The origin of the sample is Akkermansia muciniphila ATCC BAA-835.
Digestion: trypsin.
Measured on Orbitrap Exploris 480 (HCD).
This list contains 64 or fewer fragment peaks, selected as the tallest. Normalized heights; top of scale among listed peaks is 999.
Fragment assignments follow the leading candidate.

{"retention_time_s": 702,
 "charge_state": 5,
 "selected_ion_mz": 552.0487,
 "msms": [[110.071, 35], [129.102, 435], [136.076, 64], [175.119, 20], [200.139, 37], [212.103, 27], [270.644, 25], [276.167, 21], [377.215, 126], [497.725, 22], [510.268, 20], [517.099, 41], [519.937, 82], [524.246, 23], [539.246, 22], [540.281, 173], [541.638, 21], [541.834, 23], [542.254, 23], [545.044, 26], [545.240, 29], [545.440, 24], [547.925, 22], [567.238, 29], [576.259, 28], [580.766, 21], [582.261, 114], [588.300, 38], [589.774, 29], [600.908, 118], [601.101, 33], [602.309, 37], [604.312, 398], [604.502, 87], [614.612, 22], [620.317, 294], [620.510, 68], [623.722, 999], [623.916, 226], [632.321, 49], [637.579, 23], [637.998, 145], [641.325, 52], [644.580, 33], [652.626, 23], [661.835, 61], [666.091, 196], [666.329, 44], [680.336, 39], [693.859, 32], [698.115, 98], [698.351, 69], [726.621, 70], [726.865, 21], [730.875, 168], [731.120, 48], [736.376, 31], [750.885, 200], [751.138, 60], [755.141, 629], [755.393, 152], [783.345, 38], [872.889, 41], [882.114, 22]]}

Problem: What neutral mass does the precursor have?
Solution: 2755.207 Da, where the mass equals 5 times (m/z − 1.00728).

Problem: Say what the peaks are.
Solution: 175.12 = y1 +R, 276.17 = y2 +T, 377.22 = y3 +T, 540.28 = y4 +Y, 270.64 = y4^2+, 641.33 = y5 +T, 698.35 = y6 +G, 539.25 = b10^2+, 589.77 = b11^2+ +T, 524.25 = b15^3+, 547.93 = b16^3+ +A, 872.89 = b17^2+ +C, 582.26 = b17^3+, 614.61 = b18^3+ +P, 652.63 = b19^3+ +N, 680.34 = y6-H2O, 783.35 = y7-H2O, 497.73 = y9-H2O^2+, 580.77 = b11-H2O^2+, 110.07 = imm. H, 136.08 = imm. Y

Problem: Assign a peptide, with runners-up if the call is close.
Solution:
1. LRKCQNCGSSTPGHTACPNCGTYTTR [0.99]

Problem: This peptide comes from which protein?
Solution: Large ribosomal subunit protein bL32 (rpmF, B2UMG0), residues 27 to 52.